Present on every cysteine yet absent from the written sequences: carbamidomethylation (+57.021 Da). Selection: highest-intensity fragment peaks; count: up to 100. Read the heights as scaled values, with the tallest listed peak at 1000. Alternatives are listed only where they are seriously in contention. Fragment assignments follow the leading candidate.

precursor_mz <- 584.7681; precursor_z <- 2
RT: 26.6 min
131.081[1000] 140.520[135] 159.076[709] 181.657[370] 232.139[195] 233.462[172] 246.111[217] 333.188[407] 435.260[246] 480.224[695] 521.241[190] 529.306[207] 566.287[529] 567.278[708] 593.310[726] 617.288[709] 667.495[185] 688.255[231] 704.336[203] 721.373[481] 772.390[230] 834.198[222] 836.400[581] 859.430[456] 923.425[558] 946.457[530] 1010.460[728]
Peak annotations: y2 = 232.139; y3 = 333.188; y4 = 480.224; y5 = 593.310; y6 = 721.373; y7 = 836.400; y8 = 923.425; y9 = 1010.460; b2 = 159.076; b3 = 246.111; y6-NH3 = 704.336; y8-CH4SO = 859.430; y9-CH4SO = 946.457; a2 = 131.081
Peptide: SASSDQLM[Oxidation]TGR
Match probability: 0.99
Modified residues: oxidation on M8; Molecular formula: C44H77N15O20S; Bond coverage: 8 of 10; Source protein: Possible conserved transmembrane protein (Rv3694c, O69662); Protein positions: 51-61; Species: Mycobacterium tuberculosis; Observed mass: 1167.522 Da

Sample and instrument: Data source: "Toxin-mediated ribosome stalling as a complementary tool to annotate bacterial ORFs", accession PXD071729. Sample from Mycobacterium tuberculosis H37Rv. Peptides were generated by digestion with trypsin. The instrument used was Orbitrap Eclipse.